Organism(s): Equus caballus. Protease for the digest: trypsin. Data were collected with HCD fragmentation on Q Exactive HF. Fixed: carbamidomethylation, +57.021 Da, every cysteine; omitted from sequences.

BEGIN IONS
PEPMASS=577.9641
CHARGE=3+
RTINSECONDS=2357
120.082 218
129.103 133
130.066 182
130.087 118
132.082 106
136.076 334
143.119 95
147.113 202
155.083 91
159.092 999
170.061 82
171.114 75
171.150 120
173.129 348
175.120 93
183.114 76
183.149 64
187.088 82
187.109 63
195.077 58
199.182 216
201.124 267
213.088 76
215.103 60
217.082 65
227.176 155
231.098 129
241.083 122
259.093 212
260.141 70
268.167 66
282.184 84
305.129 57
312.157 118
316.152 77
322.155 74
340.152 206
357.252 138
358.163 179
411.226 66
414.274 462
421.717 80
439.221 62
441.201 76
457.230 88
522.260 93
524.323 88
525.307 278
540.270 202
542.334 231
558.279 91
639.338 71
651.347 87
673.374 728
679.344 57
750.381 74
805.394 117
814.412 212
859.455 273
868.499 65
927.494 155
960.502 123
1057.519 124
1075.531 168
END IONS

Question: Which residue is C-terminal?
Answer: It is lysine (K).

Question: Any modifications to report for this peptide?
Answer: Negative.

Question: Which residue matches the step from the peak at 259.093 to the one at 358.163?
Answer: Observed difference: 99.070. Matching residue: valine (V). Residue mass: 99.068.

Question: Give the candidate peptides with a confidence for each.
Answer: EEVVTVDTWMQGPLK, probability 0.99

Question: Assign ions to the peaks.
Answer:
mz,ion
129.103,y1-H2O
130.087,y1-NH3
147.113,y1
155.083,int GP
159.092,Imm-W
173.129,int VT-CO
183.114,int VT-H2O
187.109,int VD-CO
201.124,int VT
215.103,int VD
217.082,int DT
231.098,a2
241.083,b2-H2O
259.093,b2
268.167,int GPL
316.152,int TVD
340.152,b3-H2O
357.252,y3
358.163,b3
414.274,y4
421.717,y7-NH3++
439.221,b4-H2O
457.230,b4
525.307,y5-NH3
540.270,b5-H2O
542.334,y5
558.279,b5
639.338,b6-H2O
673.374,y6
679.344,y12-NH3++
859.455,y7
960.502,y8
1057.519,y9-H2O
1075.531,y9

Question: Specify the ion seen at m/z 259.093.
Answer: That's b2 at m/z 259.093, in other words the first 2 residues (EE), charge 1+.